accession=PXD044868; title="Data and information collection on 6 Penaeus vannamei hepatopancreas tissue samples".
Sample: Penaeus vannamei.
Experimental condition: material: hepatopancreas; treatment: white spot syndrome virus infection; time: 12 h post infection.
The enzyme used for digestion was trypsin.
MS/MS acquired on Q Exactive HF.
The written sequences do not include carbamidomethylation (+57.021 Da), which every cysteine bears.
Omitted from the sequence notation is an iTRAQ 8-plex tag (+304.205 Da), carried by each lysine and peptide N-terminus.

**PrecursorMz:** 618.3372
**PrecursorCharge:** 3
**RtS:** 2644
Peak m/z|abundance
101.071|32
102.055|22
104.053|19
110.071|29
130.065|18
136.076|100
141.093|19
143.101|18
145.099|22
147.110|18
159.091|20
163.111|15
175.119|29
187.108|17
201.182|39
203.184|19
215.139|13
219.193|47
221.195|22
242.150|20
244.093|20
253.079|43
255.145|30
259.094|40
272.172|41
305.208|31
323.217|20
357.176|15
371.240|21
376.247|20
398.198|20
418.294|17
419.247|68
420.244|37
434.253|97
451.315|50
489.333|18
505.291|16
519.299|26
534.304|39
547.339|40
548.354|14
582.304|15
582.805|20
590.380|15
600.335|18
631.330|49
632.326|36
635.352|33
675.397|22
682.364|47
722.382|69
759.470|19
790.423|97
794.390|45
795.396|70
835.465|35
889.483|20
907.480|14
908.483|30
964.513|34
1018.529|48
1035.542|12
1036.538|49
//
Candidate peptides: {"EIQDVEISTYVPR": "near certain"}
Modified residues: only the fixed ones
Monoisotopic mass: 1851.9885 Da
Share of listed intensity explained: 40%
Backbone bonds with an ion: 12 of 12
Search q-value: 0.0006
Peak identities: 136.076 -> Imm-Y, 434.253 -> b1+, 790.423 -> b4+, 722.382 -> y6+, 1018.529 -> b6+, 272.172 -> y2+, 547.339 -> b2+, 534.304 -> y4+, 835.465 -> y7+, 964.513 -> y8+, 635.352 -> y5+, 101.071 -> Imm-Q, 255.145 -> y2-NH3+, 175.119 -> y1+, 675.397 -> b3+, 102.055 -> Imm-E, 371.240 -> y3+, 889.483 -> b5+, 357.176 -> int(IQD)